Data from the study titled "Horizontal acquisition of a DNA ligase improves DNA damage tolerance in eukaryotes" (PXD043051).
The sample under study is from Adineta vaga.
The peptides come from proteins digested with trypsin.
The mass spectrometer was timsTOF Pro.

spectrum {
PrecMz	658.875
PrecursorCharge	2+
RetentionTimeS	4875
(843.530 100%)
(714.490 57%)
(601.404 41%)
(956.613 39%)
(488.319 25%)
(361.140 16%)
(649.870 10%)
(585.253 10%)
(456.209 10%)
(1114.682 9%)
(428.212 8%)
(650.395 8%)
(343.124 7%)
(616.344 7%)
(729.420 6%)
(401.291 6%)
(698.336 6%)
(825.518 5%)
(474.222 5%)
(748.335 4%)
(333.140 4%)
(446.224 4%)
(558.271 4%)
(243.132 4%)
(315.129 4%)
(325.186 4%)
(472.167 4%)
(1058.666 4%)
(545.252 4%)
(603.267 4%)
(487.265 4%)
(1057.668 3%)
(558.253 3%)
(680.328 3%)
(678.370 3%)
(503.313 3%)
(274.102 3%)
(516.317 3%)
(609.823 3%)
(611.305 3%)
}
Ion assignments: 243.13 is internal IE, 274.10 is internal DGT, 333.14 is a4, 343.12 is b4-H2O, 361.14 is b4, 401.29 is y3, 446.22 is a5, 456.21 is b5-H2O, 474.22 is b5, 488.32 is y4, 585.25 is b6-H2O, 601.40 is y5, 603.27 is b6, 649.87 is precursor-H2O 2+, 698.34 is b7-H2O, 714.49 is y6, 825.52 is y7-H2O, 843.53 is y7, 956.61 is y8, 1057.67 is y9, 1058.67 is y9 isotope, 1114.68 is y10
Top hit: SDGTIELLSILR [99%]
Mods: none
Molecular formula: C57H101N15O20
Calculated monoisotopic mass: 1315.7347 Da
Explained intensity: 83%
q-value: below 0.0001